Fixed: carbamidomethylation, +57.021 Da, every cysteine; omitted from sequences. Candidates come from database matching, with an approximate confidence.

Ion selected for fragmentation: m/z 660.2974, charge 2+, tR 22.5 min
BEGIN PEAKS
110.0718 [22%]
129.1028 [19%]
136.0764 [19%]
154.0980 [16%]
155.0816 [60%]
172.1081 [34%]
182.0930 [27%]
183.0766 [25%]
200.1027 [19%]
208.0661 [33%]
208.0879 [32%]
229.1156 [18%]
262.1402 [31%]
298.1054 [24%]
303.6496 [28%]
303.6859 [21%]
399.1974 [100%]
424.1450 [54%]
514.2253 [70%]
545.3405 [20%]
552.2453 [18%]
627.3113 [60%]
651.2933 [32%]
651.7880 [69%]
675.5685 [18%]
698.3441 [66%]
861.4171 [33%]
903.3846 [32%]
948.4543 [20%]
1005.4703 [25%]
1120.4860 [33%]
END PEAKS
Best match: QADGSYALDHDK [very high]
Modifications: none | Precursor mass error: +1.0 ppm | Measured neutral mass: 1318.580 Da
Fragment ions:
BEGIN PEAKS
110.0718 [22%] imm H
129.1028 [19%] y1-H2O
136.0764 [19%] imm Y
154.0980 [16%] none
155.0816 [60%] none
172.1081 [34%] a2
182.0930 [27%] b2-H2O
183.0766 [25%] b2-NH3
200.1027 [19%] b2
208.0661 [33%] none
208.0879 [32%] none
229.1156 [18%] none
262.1402 [31%] y2
298.1054 [24%] b3-NH3
303.6496 [28%] none
303.6859 [21%] none
399.1974 [100%] y3
424.1450 [54%] none
514.2253 [70%] y4
545.3405 [20%] none
552.2453 [18%] y10-NH3 2+
627.3113 [60%] y5
651.2933 [32%] prec-H2O 2+
651.7880 [69%] prec-NH3 2+
675.5685 [18%] none
698.3441 [66%] y6
861.4171 [33%] y7
903.3846 [32%] b9-H2O
948.4543 [20%] y8
1005.4703 [25%] y9
1120.4860 [33%] y10
END PEAKS

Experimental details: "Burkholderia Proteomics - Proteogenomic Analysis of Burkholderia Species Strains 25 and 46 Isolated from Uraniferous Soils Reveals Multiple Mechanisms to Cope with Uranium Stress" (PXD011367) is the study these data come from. Sample origin: Burkholderia sp. H5.7(2011). Conditions of this sample: strain: SRS-46; genome: SAMN08567954; material: cells; treatment: untreated (no uranium); dose: 0 µM uranium; time: 1 day; medium: 4 M medium with 0.04% yeast extract. Digested with trypsin. Spectra from Q Exactive.